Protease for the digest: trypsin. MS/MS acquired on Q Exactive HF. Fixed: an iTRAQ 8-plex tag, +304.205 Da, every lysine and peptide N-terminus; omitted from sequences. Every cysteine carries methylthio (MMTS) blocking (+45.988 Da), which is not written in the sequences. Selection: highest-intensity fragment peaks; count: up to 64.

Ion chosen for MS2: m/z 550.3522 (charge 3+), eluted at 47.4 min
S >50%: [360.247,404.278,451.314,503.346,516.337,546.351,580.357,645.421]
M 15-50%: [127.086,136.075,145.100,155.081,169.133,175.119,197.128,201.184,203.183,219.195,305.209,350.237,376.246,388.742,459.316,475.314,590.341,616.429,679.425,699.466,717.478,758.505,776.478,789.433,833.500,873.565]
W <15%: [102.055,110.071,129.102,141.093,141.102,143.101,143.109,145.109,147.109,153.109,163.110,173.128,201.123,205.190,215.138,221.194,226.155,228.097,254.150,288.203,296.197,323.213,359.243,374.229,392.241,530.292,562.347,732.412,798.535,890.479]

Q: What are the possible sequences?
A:
- VVITVGPVEK, 99%

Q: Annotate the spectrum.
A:
503.346 b2
404.278 b1
451.314 y1
580.357 y2
699.466 b4-H2O
616.429 b3
717.478 b4
776.478 y4
305.209 whole tag
833.500 y5
679.425 y3
873.565 b6
388.742 y4(2+)
562.347 y2-H2O
102.055 E immonium
254.150 int(VGP)
798.535 b5-H2O

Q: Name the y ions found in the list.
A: y1, y2, y3, y4 and y5.